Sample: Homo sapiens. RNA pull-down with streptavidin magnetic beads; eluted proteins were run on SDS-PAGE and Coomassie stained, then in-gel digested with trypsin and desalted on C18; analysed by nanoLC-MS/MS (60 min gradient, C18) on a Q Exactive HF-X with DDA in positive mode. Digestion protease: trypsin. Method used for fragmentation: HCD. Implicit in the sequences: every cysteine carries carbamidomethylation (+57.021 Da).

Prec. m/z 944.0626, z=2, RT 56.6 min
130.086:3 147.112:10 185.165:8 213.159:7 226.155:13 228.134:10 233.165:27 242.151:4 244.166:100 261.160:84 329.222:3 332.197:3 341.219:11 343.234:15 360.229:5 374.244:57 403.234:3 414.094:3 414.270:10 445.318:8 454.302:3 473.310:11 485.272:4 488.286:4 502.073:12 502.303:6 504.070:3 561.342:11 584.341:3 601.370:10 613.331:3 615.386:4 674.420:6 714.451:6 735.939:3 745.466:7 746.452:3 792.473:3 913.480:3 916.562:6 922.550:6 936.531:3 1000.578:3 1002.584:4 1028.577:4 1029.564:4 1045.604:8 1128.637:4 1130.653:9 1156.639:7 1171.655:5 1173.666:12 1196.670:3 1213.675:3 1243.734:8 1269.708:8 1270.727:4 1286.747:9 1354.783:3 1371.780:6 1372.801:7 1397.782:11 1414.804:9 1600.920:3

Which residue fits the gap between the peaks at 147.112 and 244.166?
The peaks are 97.054 apart, matching proline (P) with residue mass 97.053.

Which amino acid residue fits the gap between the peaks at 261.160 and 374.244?
The gap comes to 113.084. The residue that fits is leucine or isoleucine (L/I), residue mass 113.084.

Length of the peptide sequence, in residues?
16 amino acid residues.

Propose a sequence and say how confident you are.
LFLVQLQEK[Carbamyl]ALFAVPK, 90%

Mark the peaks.
147.112 (y1) | 244.166 (y2) | 343.234 (y3) | 414.270 (y4) | 561.342 (y5) | 674.420 (y6) | 745.466 (y7) | 916.562 (y8) | 1045.604 (y9) | 1173.666 (y10) | 1286.747 (y11) | 1414.804 (y12) | 261.160 (b2) | 374.244 (b3) | 473.310 (b4) | 601.370 (b5) | 714.451 (b6) | 130.086 (y1-NH3) | 226.155 (y2-H2O) | 1028.577 (y9-NH3) | 1156.639 (y10-NH3) | 1269.708 (y11-NH3) | 1397.782 (y12-NH3) | 584.341 (b5-NH3) | 1196.670 (b10-NH3) | 233.165 (a2) | 445.318 (a4) | 185.165 (int(LV-CO)) | 213.159 (int(LV)) | 228.134 (int(VQ)) | 242.151 (int(QL)) | 332.197 (int(ALF)) | 341.219 (int(LVQ)) | 360.229 (int(FLV)) | 403.234 (int(ALFA)) | 454.302 (int(LVQL)) | 485.272 (int(EK[Carbamyl]AL)) | 488.286 (int(FLVQ))

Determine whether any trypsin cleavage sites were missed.
Zero.